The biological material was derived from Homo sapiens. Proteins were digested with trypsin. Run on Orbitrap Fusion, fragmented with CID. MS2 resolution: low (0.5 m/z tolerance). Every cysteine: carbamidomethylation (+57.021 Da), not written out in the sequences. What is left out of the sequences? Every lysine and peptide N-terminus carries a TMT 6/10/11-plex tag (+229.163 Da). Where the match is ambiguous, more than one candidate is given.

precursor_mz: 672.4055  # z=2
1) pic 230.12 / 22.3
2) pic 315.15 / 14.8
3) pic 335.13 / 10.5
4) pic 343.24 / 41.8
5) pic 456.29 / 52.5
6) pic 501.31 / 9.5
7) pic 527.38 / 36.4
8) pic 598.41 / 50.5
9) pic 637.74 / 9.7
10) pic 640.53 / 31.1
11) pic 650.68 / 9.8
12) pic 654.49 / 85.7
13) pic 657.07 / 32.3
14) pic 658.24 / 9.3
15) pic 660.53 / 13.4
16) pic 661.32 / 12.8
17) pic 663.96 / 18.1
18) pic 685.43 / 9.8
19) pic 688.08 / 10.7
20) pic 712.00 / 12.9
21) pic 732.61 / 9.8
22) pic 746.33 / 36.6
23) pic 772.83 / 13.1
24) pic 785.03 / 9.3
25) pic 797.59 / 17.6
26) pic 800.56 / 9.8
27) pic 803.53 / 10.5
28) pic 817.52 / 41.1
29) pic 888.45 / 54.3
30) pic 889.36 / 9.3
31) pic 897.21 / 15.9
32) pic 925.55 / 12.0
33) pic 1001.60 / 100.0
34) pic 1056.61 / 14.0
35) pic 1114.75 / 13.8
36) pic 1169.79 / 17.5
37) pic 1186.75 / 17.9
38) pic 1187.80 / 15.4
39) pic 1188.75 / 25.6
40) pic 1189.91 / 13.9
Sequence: LLAAAQQMLR - 99%
Explained intensity: 53%
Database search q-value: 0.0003
Order taken from the database: A5-Q6
Labelled peaks: y9 at 1001.60, y8 at 888.45, b2 at 456.29, b4 at 598.41, b1 at 343.24, y7 at 817.52, y6 at 746.33, b3 at 527.38, b6 at 797.59, b9 at 1169.79, a1 at 315.15, b8 at 1056.61, b7 at 925.55, y9++ at 501.31, y8 iso1 at 889.36